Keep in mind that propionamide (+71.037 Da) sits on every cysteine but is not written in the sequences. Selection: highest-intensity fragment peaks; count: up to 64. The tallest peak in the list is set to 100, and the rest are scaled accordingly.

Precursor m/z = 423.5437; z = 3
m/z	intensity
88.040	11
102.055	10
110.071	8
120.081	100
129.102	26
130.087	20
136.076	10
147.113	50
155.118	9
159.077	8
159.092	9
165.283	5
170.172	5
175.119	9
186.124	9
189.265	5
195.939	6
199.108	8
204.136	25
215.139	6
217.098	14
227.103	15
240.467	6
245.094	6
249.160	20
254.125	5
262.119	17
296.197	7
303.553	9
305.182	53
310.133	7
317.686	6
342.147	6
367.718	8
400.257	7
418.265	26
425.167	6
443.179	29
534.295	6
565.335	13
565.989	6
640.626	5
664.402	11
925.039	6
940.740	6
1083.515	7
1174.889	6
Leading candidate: FNPETDFLTGK, 0.99
PTMs: none
Calculated mass: 1267.6085 Da
Precursor error: +0.6 ppm
Backbone bonds with an ion: 6 of 10
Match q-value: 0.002
Source protein: Aconitate hydratase, mitochondrial (ACO2, P20004)
Observed mass: 1267.609 Da
Residues whose order the peaks leave open: F1-N2, P3-D6
Fragment annotation: 88.04 immonium D, 102.06 immonium E, 120.08 immonium F, 129.10 y1-H2O, 130.09 y1-NH3, 147.11 y1, 159.08 int TG, 186.12 y2-H2O, 199.11 int PE-CO, 204.14 y2, 215.14 int LT, 227.10 int PE, 245.09 b2-NH3, 262.12 b2, 305.18 y3, 342.15 b3-NH3, 400.26 y4-H2O, 418.27 y4, 443.18 int PETD, 565.34 y5

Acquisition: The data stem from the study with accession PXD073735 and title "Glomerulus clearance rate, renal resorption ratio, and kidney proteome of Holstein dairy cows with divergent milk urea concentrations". Species of origin: Bos taurus. Protein cleavage by trypsin. The measurements were made on Q Exactive HF.